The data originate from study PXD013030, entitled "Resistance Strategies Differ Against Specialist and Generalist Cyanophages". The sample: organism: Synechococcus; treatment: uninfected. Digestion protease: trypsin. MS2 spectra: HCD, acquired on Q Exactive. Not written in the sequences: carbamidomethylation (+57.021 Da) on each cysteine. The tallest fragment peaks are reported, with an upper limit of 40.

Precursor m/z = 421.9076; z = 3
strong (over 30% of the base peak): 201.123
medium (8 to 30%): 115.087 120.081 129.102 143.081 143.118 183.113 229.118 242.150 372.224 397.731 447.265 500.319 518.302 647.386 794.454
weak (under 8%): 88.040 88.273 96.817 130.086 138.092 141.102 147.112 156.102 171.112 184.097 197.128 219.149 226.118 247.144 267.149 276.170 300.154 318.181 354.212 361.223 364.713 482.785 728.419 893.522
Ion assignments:
147.112	y1 +K
138.092	y2++ +Q
372.224	y3 +P
500.319	y4 +K
647.386	y5 +F
794.454	y6 +F
397.731	y6++
893.522	y7 +V
447.265	y7++
482.785	y8++ +A
518.302	y9++ +A
229.118	b2 +DL
300.154	b3 +A
129.102	y1-H2O
130.086	y1-NH3
354.212	y3-H2O
242.150	y4-NH3++
88.040	a1
201.123	a2
115.087	internal AA-CO
143.081	internal AA
143.118	internal AV-CO
171.112	internal AV
219.149	internal VF-CO
226.118	internal PQ
247.144	internal VF
276.170	internal FK
318.181	internal AVF
120.081	imm. F
Top hit: DLAAVFFKPQK
P(correct): 99%
Modifications: none
Calculated mass: 1262.7023 Da
Matched intensity: 90%
Cleavages seen: 9 of 10
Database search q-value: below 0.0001
Neutral mass: 1262.701 Da